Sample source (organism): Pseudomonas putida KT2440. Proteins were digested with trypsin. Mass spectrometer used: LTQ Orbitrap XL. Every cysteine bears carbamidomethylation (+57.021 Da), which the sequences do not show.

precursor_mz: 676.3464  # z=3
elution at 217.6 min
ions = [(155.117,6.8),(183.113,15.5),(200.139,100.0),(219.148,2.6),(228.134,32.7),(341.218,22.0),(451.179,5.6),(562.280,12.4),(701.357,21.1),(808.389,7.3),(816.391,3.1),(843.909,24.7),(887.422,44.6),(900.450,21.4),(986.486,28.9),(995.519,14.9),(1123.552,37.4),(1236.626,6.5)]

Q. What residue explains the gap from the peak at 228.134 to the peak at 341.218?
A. Between the peaks lies a gap of 113.084, matching leucine or isoleucine (L/I), for which the residue mass is 113.084.

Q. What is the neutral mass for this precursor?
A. 2026.017 Da = 3 × (m/z − 1.00728).

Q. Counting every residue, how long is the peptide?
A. Number of residues: 17.

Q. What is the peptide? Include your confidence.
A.
1) NLLASYEIHVADYYLSR 99%

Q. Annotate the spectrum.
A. [(200.139, "a2"), (228.134, "b2"), (341.218, "b3"), (451.179, "int(ASYE)"), (562.280, "y9++"), (701.357, "y5"), (808.389, "y13++"), (816.391, "y6"), (843.909, "y14++"), (887.422, "y7"), (900.450, "y15++"), (986.486, "y8"), (1123.552, "y9"), (1236.626, "y10")]

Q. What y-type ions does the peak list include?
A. y5, y6, y7, y8, y9, y10, y13, y14 and y15.